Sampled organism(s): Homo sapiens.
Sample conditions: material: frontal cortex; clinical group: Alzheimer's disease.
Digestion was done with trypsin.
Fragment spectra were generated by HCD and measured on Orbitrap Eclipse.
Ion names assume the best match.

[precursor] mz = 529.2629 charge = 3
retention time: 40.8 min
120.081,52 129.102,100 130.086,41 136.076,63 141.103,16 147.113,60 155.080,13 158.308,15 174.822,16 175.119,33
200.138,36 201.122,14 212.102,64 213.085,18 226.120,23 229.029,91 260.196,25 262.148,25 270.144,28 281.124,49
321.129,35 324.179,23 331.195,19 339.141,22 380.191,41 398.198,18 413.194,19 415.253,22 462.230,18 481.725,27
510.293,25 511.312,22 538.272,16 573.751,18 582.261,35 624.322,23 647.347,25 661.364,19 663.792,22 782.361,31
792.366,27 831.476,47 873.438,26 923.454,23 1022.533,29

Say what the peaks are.
147.113 = y1+ +K, 260.196 = y2+ +L, 510.293 = y4+ +SY, 647.347 = y5+ +H, 324.179 = y5++, 923.454 = y7+ +EF, 462.230 = y7++, 1022.533 = y8+ +V, 624.322 = y10++ +PQ, 339.141 = b3+ +SNH, 792.366 = b7+, 582.261 = b10++ +FHS, 663.792 = b11++ +Y, 129.102 = y1-H2O+, 130.086 = y1-NH3+, 321.129 = b3-H2O+, 573.751 = b10-NH3++, 226.120 = int. PQ, 120.081 = Imm-F, 136.076 = Imm-Y

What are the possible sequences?
SNHPQVEFHSYLK (prob. 0.99)

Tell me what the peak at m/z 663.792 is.
The identity of the m/z 663.792 peak is b11++: the first 11 residues (SNHPQVEFHSY), charge 2+.